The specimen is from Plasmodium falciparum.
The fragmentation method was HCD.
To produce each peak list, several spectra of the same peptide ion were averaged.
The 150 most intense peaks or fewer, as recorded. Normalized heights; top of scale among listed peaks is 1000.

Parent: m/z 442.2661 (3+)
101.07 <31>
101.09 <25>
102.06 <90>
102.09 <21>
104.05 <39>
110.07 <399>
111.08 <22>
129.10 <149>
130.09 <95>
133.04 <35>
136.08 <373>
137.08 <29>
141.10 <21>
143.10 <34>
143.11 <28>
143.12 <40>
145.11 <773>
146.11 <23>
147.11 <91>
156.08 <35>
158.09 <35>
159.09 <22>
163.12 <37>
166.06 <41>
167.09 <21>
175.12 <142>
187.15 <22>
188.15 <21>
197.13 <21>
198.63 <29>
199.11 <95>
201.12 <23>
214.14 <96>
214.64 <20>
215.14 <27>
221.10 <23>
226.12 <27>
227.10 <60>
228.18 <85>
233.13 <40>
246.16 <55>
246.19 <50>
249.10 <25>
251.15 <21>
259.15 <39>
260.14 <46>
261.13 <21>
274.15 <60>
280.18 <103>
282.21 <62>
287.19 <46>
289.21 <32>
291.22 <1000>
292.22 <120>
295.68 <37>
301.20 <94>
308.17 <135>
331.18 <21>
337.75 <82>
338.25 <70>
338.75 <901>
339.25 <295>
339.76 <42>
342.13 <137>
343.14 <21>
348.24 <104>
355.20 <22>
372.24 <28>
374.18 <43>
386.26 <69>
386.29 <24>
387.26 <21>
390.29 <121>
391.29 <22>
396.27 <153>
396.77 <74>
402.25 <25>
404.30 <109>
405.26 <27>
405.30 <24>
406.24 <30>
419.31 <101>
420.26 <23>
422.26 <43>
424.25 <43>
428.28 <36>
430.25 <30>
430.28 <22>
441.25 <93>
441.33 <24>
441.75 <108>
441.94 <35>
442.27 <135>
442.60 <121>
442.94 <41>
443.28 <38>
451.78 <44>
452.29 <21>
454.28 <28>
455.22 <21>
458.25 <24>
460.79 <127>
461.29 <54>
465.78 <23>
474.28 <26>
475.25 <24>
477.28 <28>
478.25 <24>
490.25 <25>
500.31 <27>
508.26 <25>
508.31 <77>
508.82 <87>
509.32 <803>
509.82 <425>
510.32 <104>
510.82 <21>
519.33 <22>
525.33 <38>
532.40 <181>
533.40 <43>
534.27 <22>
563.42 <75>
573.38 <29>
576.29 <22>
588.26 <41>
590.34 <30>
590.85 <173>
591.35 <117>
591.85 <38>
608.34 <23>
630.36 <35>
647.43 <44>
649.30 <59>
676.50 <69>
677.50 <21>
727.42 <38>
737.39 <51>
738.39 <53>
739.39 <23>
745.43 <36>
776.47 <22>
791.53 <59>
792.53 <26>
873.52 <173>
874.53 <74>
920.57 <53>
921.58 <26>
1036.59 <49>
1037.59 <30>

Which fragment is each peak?
291.22  y1
563.42  y2
282.21  y2++
676.50  y3
338.75  y3++
791.53  y4
396.27  y4++
920.57  y5
460.79  y5++
509.32  y6++
308.17  b1
534.27  b3
649.30  b4
451.78  y5-H2O++
500.31  y6-H2O++
280.18  a1
442.27  prec+++
199.11  int(PE-CO)
227.10  int(PE)
342.13  int(PED)
386.29  int(LK[+144.1021])
455.22  int(PEDL)
630.36  int(EDLK[+144.1021])
727.42  int(PEDLK[+144.1021])
102.06  Imm-E
136.08  Imm-Y
145.11  tag ion
137.08  Imm-Y iso1
146.11  tag ion iso1
292.22  y1 iso1
339.25  y3++ iso1
339.76  y3++ iso2
343.14  int(PED) iso1
396.77  y4++ iso1
442.60  prec+++ iso1
442.94  prec+++ iso2
443.28  prec+++ iso3
452.29  y5-H2O++ iso1
461.29  y5++ iso1
509.82  y6++ iso1
510.32  y6++ iso2
510.82  y6++ iso3
677.50  y3 iso1
792.53  y4 iso1
921.58  y5 iso1

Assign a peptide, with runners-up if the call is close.
[+144.1021]-YPEDLK[+144.1021]K[+144.1021], 99%

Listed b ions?
b1, b3 and b4.

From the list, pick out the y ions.
y1, y2, y3, y4, y5 and y6.

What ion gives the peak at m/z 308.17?
At m/z 308.17: b1, corresponding to the first residue (Y), charge 1+.